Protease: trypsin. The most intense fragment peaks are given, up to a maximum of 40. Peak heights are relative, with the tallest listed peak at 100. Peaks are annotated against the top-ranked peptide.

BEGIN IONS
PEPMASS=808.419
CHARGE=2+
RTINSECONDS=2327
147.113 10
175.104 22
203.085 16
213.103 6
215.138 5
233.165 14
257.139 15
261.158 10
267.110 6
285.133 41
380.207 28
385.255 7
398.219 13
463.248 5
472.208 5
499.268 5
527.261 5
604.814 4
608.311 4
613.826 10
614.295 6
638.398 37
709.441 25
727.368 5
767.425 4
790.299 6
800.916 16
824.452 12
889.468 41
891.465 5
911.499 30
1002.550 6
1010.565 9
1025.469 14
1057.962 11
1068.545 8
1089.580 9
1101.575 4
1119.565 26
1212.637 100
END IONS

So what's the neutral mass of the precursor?
Computed: 1614.823 Da. Method: (m/z − 1.00728) × 2.

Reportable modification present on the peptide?
No, there is none to report.

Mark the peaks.
mz,ion
147.113,y1
463.248,y4
889.468,y8
1002.550,y9
1089.580,y10
613.826,y11(2+)
261.158,b2
527.261,b4
614.295,b5
727.368,b6
604.814,y11-H2O(2+)
233.165,a2
499.268,a4

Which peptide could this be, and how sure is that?
FIEHSLPDLTSTQK
Chance of being right: 99%

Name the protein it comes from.
Nuclear nucleic acid-binding protein C1D (At5g25080, A0A178UE81), residues 128 to 141.

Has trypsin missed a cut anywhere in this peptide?
Zero missed sites.

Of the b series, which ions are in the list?
b2, b4, b5 and b6.